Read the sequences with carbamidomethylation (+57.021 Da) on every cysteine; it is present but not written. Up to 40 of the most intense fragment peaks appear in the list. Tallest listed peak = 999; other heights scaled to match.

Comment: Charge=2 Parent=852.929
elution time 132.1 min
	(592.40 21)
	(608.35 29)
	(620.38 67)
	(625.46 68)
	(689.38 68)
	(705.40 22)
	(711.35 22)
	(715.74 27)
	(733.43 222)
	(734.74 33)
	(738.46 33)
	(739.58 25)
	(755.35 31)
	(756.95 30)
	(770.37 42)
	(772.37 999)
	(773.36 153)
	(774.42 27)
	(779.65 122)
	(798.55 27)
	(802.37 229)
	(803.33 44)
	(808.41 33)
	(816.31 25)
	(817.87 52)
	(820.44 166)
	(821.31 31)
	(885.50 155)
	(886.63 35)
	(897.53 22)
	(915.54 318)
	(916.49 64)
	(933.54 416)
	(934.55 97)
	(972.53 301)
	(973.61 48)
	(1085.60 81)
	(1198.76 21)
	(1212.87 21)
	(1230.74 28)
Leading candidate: FLDMLLSLPAENNVE, probability 90%
Mods: none
Elemental formula: C76H121N17O25S
Calculated mass: 1703.8440 Da
Matched intensity: 83%
Organism: Schizosaccharomyces pombe
Observed mass: 1703.843 Da
Peaks accounted for: a5 592.40, b5 620.38, a6 705.40, b6 733.43, y7-NH3 755.35, y7 772.37, y7 iso1 773.36, b7-H2O 802.37, b7-H2O iso1 803.33, b7 820.44, b7 iso1 821.31, y8 885.50, y8 iso1 886.63, b8-H2O 915.54, b8-H2O iso1 916.49, b8 933.54, b8 iso1 934.55, y9 972.53, y9 iso1 973.61, y10 1085.60, y11 1198.76, b11 1230.74

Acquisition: Sample species: Schizosaccharomyces pombe OY26. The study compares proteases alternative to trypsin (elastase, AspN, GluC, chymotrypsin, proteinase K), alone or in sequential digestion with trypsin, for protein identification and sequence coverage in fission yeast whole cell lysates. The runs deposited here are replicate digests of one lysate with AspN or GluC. The digesting enzyme was Glu-C. Tandem mass spectra were obtained on LTQ Orbitrap Elite by means of CID fragmentation. Fragment tolerance: 0.5 m/z.